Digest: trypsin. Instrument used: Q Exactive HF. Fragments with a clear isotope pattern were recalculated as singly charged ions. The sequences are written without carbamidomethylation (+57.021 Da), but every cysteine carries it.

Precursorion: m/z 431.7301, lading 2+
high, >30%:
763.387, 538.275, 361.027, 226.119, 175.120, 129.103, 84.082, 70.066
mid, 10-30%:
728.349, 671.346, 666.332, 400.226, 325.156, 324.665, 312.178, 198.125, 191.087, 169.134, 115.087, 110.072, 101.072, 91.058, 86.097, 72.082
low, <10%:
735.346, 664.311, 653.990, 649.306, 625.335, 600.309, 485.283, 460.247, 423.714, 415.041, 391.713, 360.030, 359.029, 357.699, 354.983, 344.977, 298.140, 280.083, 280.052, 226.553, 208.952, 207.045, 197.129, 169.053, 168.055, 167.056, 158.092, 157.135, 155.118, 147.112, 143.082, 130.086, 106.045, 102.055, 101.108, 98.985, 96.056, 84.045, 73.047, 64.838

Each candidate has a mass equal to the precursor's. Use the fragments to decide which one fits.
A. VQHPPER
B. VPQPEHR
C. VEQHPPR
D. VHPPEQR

Answer: B, VPQPEHR. Compare the matched b and y ions: 2 for A, 6 for B, 2 for C and 2 for D.

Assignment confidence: almost certain, 98%
Peaks accounted for:
imm. P	70.066
imm. V	72.082
imm. E-H2O	84.045
imm. Q	101.072
imm. E	102.055
imm. H	110.072
y1-NH3	158.092
a2	169.134
y1	175.120
b2	197.129
int PQ-CO	198.125
int PQ	226.119
y2	312.178
y5-H2O++	324.665
y5-NH3++	325.156
y4	538.275
y5-NH3	649.306
y5	666.332
y6	763.387